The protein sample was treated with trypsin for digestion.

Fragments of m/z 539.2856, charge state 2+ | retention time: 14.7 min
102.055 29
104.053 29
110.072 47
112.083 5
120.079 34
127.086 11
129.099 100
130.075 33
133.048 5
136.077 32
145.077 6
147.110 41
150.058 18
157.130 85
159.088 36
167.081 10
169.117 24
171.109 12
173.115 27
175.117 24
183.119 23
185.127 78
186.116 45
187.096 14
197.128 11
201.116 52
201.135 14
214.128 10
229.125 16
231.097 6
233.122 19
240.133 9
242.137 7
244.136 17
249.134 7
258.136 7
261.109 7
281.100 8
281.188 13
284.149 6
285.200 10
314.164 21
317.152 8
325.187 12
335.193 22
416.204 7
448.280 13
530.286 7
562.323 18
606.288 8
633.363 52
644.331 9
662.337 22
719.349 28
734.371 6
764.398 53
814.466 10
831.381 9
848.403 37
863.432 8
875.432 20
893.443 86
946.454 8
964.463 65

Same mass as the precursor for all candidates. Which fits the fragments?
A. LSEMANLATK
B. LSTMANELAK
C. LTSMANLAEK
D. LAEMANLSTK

Which one? D, LAEMANLSTK. Matching b and y ions: 2 for A, 2 for B, 3 for C and 9 for D.

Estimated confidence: high
Labelled peaks:
ion	m/z
y1 +K	147.110
y3 +ST	335.193
y4 +L	448.280
y5 +N	562.323
y6 +A	633.363
y7 +M	764.398
y8 +E	893.443
y9 +A	964.463
b2 +LA	185.127
y8-H2O	875.432
y9-H2O	946.454
parent-H2O++	530.286
immonium E	102.055
immonium M	104.053